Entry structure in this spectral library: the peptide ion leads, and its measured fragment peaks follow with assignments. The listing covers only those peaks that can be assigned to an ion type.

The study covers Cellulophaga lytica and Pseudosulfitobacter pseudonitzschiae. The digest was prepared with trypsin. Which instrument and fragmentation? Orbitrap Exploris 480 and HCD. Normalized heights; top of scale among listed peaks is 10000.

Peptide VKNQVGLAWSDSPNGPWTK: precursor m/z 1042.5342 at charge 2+
129.102 , 4086 "y1-H2O"
228.171 , 2124 "b2"
243.109 , 3655 "int. NQ"
248.160 , 1278 "y2"
399.201 , 2706 "int. NQVG"
453.247 , 2394 "b4-NH3"
470.272 , 3057 "b4"
531.292 , 2693 "y4"
541.344 , 1603 "a5"
552.317 , 2307 "b5-NH3"
569.341 , 4422 "b5"
588.314 , 3194 "y5"
626.365 , 1131 "b6"
702.363 , 630 "y6"
722.419 , 1427 "b7-NH3"
739.447 , 3437 "b7"
782.385 , 627 "y7-NH3"
793.460 , 1125 "b8-NH3"
799.409 , 5881 "y7"
810.482 , 3668 "b8"
886.443 , 7860 "y8"
979.543 , 599 "b9-NH3"
993.003 , 1635 "y18^2+"
996.566 , 1817 "b9"
1001.471 , 2392 "y9"
1034.026 , 4061 "precursor-NH3^2+"
1088.501 , 6787 "y10"
1198.620 , 2108 "b11"
1274.582 , 8042 "y11"
1285.663 , 1264 "b12"
1345.618 , 8138 "y12"
1458.694 , 1726 "y13"
1515.724 , 10000 "y14"
1614.786 , 2041 "y15"
1615.794 , 2772 "y15 isotope"
Certainty: 0.99

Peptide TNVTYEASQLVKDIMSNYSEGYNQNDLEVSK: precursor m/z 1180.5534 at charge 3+
129.102 , 2219 "y1-H2O"
136.076 , 1489 "Y immonium"
147.113 , 1427 "y1"
201.123 , 988 "int. VT"
216.098 , 10000 "b2"
234.145 , 5816 "y2"
315.165 , 3332 "b3"
333.214 , 4029 "y3"
398.202 , 1951 "b4-H2O"
416.217 , 2631 "b4"
462.259 , 3030 "y4"
561.262 , 1013 "b5-H2O"
575.345 , 2336 "y5"
690.368 , 1512 "y6"
708.315 , 1247 "b6"
725.364 , 3667 "b13^2+"
725.865 , 3691 "b13^2+ isotope"
762.336 , 905 "b7-NH3"
779.356 , 1415 "b7"
804.410 , 2629 "y7"
823.380 , 793 "y14^2+"
915.431 , 960 "y8-NH3"
932.470 , 2138 "y8"
994.450 , 1188 "b9"
1029.493 , 1764 "b18^2+"
1046.512 , 4912 "y9"
1107.535 , 1610 "b10"
1167.528 , 1156 "y20^2+"
1206.588 , 1348 "b11"
1209.573 , 1827 "y10"
1266.599 , 5931 "y11"
1395.652 , 1439 "y12"
1396.643 , 1972 "y12 isotope"
1449.714 , 1450 "b13"
1482.655 , 3911 "y13"
1562.797 , 1569 "b14"
1645.728 , 892 "y14"
Certainty: 0.99

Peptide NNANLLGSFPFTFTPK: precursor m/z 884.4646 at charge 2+
120.081 , 4718 "F immonium"
129.103 , 2464 "y1-H2O"
147.114 , 1574 "y1"
212.066 , 1266 "b2-NH3"
229.093 , 3138 "b2"
244.166 , 1225 "y2"
300.131 , 3012 "b3"
414.176 , 1889 "b4"
527.259 , 2973 "b5"
837.452 , 3753 "y7"
984.517 , 1651 "y8"
1071.560 , 3388 "y9"
1128.574 , 10000 "y10"
1241.666 , 6624 "y11"
Certainty: 0.90